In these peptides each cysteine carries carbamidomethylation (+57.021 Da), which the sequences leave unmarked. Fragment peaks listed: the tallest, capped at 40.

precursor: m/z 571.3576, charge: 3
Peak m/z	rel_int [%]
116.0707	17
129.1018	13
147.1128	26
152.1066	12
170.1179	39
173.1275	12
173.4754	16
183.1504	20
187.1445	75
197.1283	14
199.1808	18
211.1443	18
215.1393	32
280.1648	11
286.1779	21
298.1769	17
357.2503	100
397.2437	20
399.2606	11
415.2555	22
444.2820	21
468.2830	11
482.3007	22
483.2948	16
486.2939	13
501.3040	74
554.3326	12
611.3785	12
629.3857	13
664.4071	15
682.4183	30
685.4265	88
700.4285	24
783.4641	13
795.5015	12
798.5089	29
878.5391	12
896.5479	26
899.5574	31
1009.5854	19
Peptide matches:
#1 LTTVK[hydroxyisobutyryl]ALTLIAGSPLK [90%]
PTMs: hydroxyisobutyrylation on K5
Theoretical neutral mass: 1711.0495 Da
Precursor mass error: +0.8 ppm
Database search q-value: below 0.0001
Protein: Cullin-associated NEDD8-dissociated protein 1 (Cand1, Q6ZQ38)
Location: 626-641
Organism: Mus musculus
Marked peaks:
| m/z | ion |
|---|---|
| 357.2503 | y(3) |
| 685.4265 | y(7) |
| 187.1445 | a(2) |
| 501.3040 | y(5) |
| 215.1393 | b(2) |
| 899.5574 | y(9) |
| 682.4183 | b(6)-H2O |
| 798.5089 | y(8) |
| 896.5479 | b(8)-H2O |
| 147.1128 | y(1) |
| 700.4285 | b(6) |
| 415.2555 | b(4) |
| 444.2820 | y(4) |
| 286.1779 | K[hydroxyisobutyryl]A internal |
| 397.2437 | b(4)-H2O |
| 183.1504 | PL-CO internal |
| 211.1443 | PL internal |
| 298.1769 | b(3)-H2O |
| 483.2948 | y(5)-H2O |
| 197.1283 | b(2)-H2O |
| 629.3857 | b(5) |
| 486.2939 | TVK[hydroxyisobutyryl]A internal |
| 129.1018 | y(1)-H2O |
| 611.3785 | b(5)-H2O |
| 554.3326 | y(6)-H2O |
| 795.5015 | b(7)-H2O |
| 399.2606 | K[hydroxyisobutyryl]AL internal |

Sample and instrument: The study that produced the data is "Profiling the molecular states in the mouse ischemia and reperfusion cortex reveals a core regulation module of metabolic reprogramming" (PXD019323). This one is from Mus musculus. Protease used: trypsin. Mass spectrometer Q Exactive Plus, fragmentation HCD.